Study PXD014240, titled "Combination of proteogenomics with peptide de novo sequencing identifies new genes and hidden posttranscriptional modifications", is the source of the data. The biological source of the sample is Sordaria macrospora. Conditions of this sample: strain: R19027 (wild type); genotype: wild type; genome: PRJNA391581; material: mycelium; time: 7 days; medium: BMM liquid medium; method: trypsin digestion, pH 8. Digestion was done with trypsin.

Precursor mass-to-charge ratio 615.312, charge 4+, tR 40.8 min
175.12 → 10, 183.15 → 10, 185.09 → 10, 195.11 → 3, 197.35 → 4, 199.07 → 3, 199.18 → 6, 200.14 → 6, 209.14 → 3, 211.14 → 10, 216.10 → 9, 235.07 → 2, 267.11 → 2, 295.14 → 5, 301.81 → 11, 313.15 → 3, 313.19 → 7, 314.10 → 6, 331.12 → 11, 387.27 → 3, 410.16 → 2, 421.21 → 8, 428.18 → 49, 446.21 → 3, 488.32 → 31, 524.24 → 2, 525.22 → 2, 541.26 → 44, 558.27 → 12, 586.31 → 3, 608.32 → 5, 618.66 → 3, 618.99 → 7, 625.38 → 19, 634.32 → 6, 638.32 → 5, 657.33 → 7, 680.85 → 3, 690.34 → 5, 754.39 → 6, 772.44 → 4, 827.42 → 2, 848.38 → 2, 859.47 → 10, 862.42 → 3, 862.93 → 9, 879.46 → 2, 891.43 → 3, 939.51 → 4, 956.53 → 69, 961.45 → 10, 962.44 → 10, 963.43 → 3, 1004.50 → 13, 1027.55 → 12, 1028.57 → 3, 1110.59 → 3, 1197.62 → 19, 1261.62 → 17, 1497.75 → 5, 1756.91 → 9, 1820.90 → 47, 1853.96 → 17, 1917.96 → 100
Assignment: LPSQDPPPEHVSM(ox)APSFHTVLR - high
Mods: oxidation on M13 | Bond coverage: 15 of 21 | Order not shown by the fragments: L1-P2, S3-D5, P8-E9, S12-M13, V20-L21
Peak identities: 175.12 y1, 183.15 a2, 185.09 int. PS, 195.11 int. PP, 211.14 b2, 216.10 int. SQ, 235.07 int. SM(ox), 267.11 int. EH, 295.14 int. PSQ-H2O, 313.15 int. PSQ, 313.19 y5(2+), 331.12 int. SQD, 387.27 y3, 421.21 y11(3+), 428.18 int. PSQD, 488.32 y4, 524.24 b5-NH3, 525.22 int. PSQDP, 541.26 b5, 558.27 int. PPPEH, 625.38 y5, 638.32 b6, 657.33 int. PPPEHV, 680.85 y12(2+), 772.44 y6, 859.47 y7, 862.42 y15(2+), 939.51 y8-NH3, 956.53 y8, 961.45 b9, 1027.55 y9, 1110.59 y10-CH4SO, 1261.62 y11, 1497.75 y13, 1756.91 y16-CH4SO, 1820.90 y16, 1853.96 y17-CH4SO, 1917.96 y17